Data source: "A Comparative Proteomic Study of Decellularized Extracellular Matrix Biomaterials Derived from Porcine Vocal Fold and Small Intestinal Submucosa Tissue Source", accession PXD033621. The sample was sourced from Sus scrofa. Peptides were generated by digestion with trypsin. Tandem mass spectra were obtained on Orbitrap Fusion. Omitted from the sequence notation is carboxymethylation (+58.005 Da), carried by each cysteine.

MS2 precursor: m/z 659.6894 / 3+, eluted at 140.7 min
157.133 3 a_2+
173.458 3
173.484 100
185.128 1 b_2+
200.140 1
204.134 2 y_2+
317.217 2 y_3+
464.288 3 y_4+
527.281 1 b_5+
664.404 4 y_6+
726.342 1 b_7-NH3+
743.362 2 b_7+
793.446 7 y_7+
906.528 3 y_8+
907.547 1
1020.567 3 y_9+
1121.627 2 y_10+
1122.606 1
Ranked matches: {"AIENVDTLTNLESLFLGK": "confident"}
Modified residues: none
Monoisotopic mass: 1976.0466 Da
Share of listed intensity explained: 24%
Bonds covered: 11 of 17
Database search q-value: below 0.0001